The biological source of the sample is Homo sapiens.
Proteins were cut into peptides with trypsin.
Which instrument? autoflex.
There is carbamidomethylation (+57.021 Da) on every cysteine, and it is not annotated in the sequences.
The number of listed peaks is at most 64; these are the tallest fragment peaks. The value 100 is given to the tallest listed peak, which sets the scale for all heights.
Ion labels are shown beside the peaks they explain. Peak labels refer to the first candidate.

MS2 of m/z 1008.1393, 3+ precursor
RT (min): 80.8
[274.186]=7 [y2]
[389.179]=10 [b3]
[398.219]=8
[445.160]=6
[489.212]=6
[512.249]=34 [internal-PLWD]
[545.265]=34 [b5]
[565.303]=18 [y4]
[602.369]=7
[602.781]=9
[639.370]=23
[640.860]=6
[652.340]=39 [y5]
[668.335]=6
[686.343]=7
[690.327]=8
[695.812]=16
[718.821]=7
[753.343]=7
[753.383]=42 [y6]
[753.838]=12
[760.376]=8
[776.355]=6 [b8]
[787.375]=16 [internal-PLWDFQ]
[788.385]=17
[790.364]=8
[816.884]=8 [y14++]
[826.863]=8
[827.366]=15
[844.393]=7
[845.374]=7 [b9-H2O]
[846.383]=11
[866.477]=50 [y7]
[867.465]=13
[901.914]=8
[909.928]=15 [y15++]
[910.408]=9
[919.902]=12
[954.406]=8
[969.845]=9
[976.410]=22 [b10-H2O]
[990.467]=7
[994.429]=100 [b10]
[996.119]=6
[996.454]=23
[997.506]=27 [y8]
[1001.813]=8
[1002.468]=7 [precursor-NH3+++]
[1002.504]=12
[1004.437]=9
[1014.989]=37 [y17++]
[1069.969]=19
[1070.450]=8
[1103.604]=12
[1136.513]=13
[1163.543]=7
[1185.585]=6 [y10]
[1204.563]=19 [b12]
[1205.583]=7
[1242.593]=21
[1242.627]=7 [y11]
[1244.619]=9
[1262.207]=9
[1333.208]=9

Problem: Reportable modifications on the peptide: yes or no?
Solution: None.

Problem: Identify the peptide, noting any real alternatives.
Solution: PYQGVGSSSMPLWDFQGSTMLTSQYVR
Estimated probability: 99%

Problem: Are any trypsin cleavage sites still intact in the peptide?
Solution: Zero missed sites.

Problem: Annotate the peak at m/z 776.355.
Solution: Peak at m/z 776.355, assigned b8: the first 8 residues (PYQGVGSS), charge 1+.

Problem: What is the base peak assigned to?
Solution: That peak, m/z 994.429, is b10: the first 10 residues (PYQGVGSSSM), charge 1+.